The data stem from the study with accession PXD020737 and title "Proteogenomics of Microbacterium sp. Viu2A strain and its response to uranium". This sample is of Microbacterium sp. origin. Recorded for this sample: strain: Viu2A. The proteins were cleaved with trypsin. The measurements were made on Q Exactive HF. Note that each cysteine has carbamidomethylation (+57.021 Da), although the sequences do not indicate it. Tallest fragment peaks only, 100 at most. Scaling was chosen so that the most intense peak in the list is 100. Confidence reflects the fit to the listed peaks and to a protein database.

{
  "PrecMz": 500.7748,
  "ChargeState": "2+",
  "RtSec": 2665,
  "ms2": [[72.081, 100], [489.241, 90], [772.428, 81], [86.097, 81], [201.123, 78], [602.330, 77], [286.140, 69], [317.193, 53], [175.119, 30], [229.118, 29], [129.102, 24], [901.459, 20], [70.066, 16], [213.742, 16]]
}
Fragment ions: {"175.119": "y1 +R", "317.193": "y3 +AA", "489.241": "y5 +GD", "602.330": "y6 +I", "772.428": "y8 +GL", "229.118": "b2 +VE", "286.140": "b3 +G", "201.123": "a2", "72.081": "imm. V", "86.097": "imm. L/I"}
Best hit: VEGLIGDAAR, 0.99
Theoretical neutral mass: 999.5349 Da
Share of listed intensity explained: 90%
Cleavages seen: 6 of 9
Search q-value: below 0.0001